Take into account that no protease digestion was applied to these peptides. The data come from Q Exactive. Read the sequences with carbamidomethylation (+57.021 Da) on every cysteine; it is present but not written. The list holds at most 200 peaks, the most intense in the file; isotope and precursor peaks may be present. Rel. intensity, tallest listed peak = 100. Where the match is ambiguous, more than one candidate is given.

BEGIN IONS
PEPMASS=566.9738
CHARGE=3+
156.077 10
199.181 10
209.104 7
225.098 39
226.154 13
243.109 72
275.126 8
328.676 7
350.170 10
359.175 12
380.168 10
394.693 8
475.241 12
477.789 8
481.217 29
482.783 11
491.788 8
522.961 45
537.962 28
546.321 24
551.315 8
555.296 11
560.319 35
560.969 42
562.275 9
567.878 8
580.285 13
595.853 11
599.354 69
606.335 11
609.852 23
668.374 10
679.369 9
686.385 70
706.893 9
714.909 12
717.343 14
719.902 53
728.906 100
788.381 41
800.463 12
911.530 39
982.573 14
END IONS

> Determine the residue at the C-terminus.
Serine, written S.

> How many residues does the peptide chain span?
A total of 15 residues.

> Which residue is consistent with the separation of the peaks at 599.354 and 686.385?
The difference is 87.031, which corresponds to serine (S), residue mass 87.032.

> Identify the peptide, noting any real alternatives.
1. LLRTDSPKAHVTHHS	high, 99%

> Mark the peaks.
728.91 [b13^2], 243.11 [y2], 686.39 [b6], 599.35 [b5], 719.90 [b13-18^2], 560.97 [parent-18^3], 788.38 [y7], 911.53 [b8], 225.10 [y2-18], 560.32 [b10^2], 481.22 [y4], 609.85 [b11^2], 717.34 [y6], 982.57 [b9], 226.15 [internal PK], 580.29 [y5], 359.18 [y6^2], 475.24 [internal HVTH], 482.78 [b9-18^2], 668.37 [b6-18], 380.17 [y3], 199.18 [a2], 350.17 [y6-18^2], 562.28 [y5-18], 551.32 [b10-18^2], 275.13 [internal HH], 491.79 [b9^2], 394.69 [y7^2], 209.10 [internal AH]

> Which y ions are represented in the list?
y2, y3, y4, y5, y6 and y7.

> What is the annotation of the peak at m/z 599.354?
Assignment for m/z 599.354: b5, i.e. the first 5 residues (LLRTD), charge 1+.

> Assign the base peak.
That's b13^2 at m/z 728.906, in other words the first 13 residues (LLRTDSPKAHVTH), charge 2+.

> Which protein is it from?
H-2 class I histocompatibility antigen, K-Q alpha chain (H2-K1, P14428, Mus musculus), residues 160 to 174; number of other genes with the same peptide: 1.